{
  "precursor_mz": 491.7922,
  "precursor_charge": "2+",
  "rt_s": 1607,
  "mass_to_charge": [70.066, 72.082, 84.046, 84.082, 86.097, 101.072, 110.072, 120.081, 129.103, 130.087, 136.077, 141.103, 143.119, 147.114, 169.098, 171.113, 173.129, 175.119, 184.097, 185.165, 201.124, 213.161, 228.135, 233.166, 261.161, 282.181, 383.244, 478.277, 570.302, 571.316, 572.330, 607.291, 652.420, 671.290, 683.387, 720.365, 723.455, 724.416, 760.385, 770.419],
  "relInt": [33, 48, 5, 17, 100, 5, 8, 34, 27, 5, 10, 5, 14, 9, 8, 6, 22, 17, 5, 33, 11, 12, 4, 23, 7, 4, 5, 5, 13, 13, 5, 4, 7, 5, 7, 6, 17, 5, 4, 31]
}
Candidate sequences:
1) VISNPLSPR (40%)
2) another sequence or form (60%)
Precursor neutral mass: 981.570 Da
Fragment ions:
175.119,y1
683.387,y6
770.419,y7
213.161,b2
228.135,y4-NH3++
282.181,b3-H2O
185.165,a2
173.129,IS-CO internal
201.124,IS internal
70.066,immonium P
72.082,immonium V
86.097,immonium L/I

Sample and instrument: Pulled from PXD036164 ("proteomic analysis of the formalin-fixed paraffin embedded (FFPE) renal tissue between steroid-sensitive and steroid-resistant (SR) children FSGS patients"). Sample from Homo sapiens. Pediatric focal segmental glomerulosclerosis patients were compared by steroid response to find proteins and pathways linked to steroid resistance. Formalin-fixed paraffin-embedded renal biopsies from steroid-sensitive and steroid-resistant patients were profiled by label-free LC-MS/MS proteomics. Recorded for this sample: material: kidney biopsy, formalin-fixed paraffin-embedded; clinical group: focal segmental glomerulosclerosis (children). Proteins were digested with trypsin. Instrument: Q Exactive HF, HCD.